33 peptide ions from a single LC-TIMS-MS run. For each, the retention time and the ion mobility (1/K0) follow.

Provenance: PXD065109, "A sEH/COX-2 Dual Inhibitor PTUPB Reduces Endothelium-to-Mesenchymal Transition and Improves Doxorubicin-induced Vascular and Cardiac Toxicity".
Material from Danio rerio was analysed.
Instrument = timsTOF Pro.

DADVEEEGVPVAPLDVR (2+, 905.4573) RT 62.3 min; 1/K0 = 1.076
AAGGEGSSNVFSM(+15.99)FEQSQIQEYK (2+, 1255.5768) RT 64.5 min; 1/K0 = 1.226
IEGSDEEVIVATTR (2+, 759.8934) RT 54.5 min; 1/K0 = 0.991
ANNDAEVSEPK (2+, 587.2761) RT 19.0 min; 1/K0 = 0.857
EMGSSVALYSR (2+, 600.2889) RT 56.6 min; 1/K0 = 0.876
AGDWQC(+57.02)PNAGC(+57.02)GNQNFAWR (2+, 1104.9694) RT 62.4 min; 1/K0 = 1.146
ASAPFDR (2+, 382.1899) RT 22.6 min; 1/K0 = 0.707
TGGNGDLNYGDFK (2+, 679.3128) RT 53.0 min; 1/K0 = 0.928
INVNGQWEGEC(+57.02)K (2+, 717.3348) RT 52.5 min; 1/K0 = 0.939
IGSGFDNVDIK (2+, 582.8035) RT 61.5 min; 1/K0 = 0.870
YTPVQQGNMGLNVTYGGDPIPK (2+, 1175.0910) RT 63.9 min; 1/K0 = 1.231
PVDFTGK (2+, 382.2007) RT 23.9 min; 1/K0 = 0.722
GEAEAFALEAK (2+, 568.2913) RT 61.4 min; 1/K0 = 0.863
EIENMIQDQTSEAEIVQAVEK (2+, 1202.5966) RT 65.2 min; 1/K0 = 1.224
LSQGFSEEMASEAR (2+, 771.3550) RT 55.2 min; 1/K0 = 0.995
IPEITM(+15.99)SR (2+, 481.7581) RT 53.1 min; 1/K0 = 0.801
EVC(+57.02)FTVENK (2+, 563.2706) RT 54.4 min; 1/K0 = 0.843
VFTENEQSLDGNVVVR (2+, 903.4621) RT 59.9 min; 1/K0 = 1.061
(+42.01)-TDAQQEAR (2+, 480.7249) RT 17.4 min; 1/K0 = 0.791
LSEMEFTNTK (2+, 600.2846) RT 56.2 min; 1/K0 = 0.889
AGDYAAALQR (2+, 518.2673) RT 52.5 min; 1/K0 = 0.817
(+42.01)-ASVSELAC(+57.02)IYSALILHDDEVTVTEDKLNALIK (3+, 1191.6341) RT 69.0 min; 1/K0 = 1.209
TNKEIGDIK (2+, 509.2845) RT 20.6 min; 1/K0 = 0.820
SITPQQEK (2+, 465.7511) RT 18.1 min; 1/K0 = 0.774
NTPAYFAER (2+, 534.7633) RT 55.6 min; 1/K0 = 0.828
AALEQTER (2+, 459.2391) RT 18.4 min; 1/K0 = 0.759
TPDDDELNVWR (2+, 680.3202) RT 65.1 min; 1/K0 = 0.915
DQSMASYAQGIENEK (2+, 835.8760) RT 51.0 min; 1/K0 = 1.013
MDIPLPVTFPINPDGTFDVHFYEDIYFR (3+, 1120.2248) RT 68.8 min; 1/K0 = 1.058
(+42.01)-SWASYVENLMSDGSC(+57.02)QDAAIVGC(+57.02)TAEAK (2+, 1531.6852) RT 66.8 min; 1/K0 = 1.460
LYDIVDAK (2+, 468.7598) RT 61.5 min; 1/K0 = 0.809
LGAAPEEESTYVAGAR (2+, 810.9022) RT 52.5 min; 1/K0 = 1.026
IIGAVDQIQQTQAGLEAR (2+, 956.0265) RT 62.6 min; 1/K0 = 1.108